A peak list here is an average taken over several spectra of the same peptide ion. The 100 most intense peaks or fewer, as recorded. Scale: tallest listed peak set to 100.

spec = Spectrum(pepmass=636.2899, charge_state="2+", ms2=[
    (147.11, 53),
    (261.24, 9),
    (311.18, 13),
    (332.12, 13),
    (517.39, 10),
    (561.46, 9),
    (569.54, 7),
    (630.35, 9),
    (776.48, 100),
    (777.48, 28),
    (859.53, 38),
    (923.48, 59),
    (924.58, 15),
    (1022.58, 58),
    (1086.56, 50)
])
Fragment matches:
y1	147.11
y6	776.48
y7	923.48
y8	1086.56
b3-NH3	332.12
y6 13C	777.48
y7 13C	924.58
Putative peptide: GQYM[Oxidation]SENWLK
Conf.: good, 90%
Mods: oxidation on M4
Formula: C56H82N14O18S
Calculated monoisotopic mass: 1270.5652 Da
Intensity explained: 67%
Backbone bonds with an ion: 4 of 9
Order not shown by the fragments: G1-Q2, S5-L9

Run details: Sample source (organism): Zea mays. Tandem mass spectra were obtained by HCD. MS2 resolution: low (0.5 m/z tolerance).